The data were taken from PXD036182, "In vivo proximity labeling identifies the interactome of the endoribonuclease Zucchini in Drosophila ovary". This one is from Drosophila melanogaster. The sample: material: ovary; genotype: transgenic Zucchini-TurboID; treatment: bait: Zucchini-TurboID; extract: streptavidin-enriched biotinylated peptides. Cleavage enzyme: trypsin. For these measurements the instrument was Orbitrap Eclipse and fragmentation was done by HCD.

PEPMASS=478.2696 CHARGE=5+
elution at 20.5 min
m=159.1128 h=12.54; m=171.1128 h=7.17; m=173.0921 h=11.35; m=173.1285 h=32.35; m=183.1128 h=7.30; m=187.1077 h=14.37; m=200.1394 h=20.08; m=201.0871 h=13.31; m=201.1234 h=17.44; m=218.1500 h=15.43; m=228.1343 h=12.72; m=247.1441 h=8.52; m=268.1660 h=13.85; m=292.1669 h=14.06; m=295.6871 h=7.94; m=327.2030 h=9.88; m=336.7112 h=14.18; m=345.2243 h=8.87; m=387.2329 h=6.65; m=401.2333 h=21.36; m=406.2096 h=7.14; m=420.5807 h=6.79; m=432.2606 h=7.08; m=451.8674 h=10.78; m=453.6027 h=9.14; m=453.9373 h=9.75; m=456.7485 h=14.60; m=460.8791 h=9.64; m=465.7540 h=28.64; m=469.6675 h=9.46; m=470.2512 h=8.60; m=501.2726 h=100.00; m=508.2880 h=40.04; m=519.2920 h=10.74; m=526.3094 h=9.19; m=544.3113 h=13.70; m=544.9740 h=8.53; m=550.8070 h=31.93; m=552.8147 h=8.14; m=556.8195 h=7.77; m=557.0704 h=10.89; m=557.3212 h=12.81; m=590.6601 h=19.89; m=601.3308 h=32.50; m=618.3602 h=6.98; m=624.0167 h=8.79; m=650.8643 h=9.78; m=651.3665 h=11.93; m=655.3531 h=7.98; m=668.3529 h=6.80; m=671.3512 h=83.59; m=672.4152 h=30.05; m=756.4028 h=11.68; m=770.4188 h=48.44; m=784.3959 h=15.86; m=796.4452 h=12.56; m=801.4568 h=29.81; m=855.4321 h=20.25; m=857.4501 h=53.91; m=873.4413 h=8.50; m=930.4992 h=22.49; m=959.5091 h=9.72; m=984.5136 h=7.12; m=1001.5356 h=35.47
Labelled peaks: 218.1500 y2 +AK, 672.4152 y7, 336.7112 y7 2+, 801.4568 y8 +E, 401.2333 y8 2+, 930.4992 y9 +E, 465.7540 y9 2+, 1001.5356 y10 +A, 501.2726 y10 2+, 550.8070 y11 2+ +V, 601.3308 y12 2+ +T, 650.8643 y13 2+ +V, 544.9740 y16 3+ +GFK, 590.6601 y17 3+ +H, 292.1669 b2 +YK, 406.2096 b3 +N, 519.2920 b4 +L, 618.3602 b5 +V, 959.5091 b8 +HGF, 544.3113 b9 2+ +K, 200.1394 y2-H2O, 201.1234 y2-NH3, 456.7485 y9-H2O 2+, 984.5136 y10-NH3, 796.4452 precursor 3+, 171.1128 internal VA, 173.0921 internal AE-CO, 201.0871 internal AE, 228.1343 internal NL, 327.2030 internal NLV, 432.2606 internal GFKV, 470.2512 internal HGFK, 651.3665 y13 2+ 13C
Shortlist:
* YKNLVHGFKVTVAEEGARGLAK (confident, 99%)
PTMs: none
Calculated mass: 2386.3121 Da
Matched intensity: 54%
Cleavages seen: 14 of 21
From protein: Phosphate carrier protein, mitochondrial (Mpcp2, Q9XZE4)
Position in protein: 97-118
Precursor neutral mass: 2386.312 Da